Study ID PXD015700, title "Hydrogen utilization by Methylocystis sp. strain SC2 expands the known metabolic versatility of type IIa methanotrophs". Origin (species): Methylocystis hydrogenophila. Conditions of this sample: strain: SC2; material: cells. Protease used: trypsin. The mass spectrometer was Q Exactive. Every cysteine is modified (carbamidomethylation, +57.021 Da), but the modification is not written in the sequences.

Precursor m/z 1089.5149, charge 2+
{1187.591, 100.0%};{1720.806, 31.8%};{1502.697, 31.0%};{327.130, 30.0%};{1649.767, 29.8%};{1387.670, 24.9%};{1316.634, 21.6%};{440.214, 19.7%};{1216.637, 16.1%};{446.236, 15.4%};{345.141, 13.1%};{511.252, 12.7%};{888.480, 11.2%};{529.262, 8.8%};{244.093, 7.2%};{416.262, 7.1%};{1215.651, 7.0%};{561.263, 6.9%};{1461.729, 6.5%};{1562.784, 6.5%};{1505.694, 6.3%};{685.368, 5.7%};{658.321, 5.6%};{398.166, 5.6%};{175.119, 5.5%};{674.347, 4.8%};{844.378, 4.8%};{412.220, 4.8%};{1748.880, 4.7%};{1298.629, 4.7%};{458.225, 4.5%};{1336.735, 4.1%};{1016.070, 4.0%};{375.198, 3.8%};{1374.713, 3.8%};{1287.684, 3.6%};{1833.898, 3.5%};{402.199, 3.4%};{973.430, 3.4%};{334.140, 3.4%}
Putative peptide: DGATIAFDAEPSDTLLDAAER (99%)
Modified residues: none
Calculated mass: 2177.0124 Da
Explained intensity: 82%
Bonds covered: 14 of 20
Observed mass: 2177.015 Da
Order taken from the database: D1-A3, P11-D13, T14-L15, A19-E20
Matched peaks:
{1187.591, 100.0%} "y11";{1720.806, 31.8%} "y16";{1502.697, 31.0%} "y14";{327.130, 30.0%} "b4-H2O";{1649.767, 29.8%} "y15";{1387.670, 24.9%} "y13";{1316.634, 21.6%} "y12";{440.214, 19.7%} "b5-H2O";{1216.637, 16.1%} "n/a";{446.236, 15.4%} "y4";{345.141, 13.1%} "b4";{511.252, 12.7%} "b6-H2O";{888.480, 11.2%} "y8";{529.262, 8.8%} "b6";{244.093, 7.2%} "b3";{416.262, 7.1%} "n/a";{1215.651, 7.0%} "n/a";{561.263, 6.9%} "y5";{1461.729, 6.5%} "n/a";{1562.784, 6.5%} "n/a";{1505.694, 6.3%} "n/a";{685.368, 5.7%} "n/a";{658.321, 5.6%} "b7-H2O";{398.166, 5.6%} "n/a";{175.119, 5.5%} "y1";{674.347, 4.8%} "y6";{844.378, 4.8%} "b9-H2O";{412.220, 4.8%} "n/a";{1748.880, 4.7%} "n/a";{1298.629, 4.7%} "y12-H2O";{458.225, 4.5%} "b5";{1336.735, 4.1%} "n/a";{1016.070, 4.0%} "n/a";{375.198, 3.8%} "y3";{1374.713, 3.8%} "n/a";{1287.684, 3.6%} "n/a";{1833.898, 3.5%} "y17";{402.199, 3.4%} "n/a";{973.430, 3.4%} "b10-H2O";{334.140, 3.4%} "internal AFD"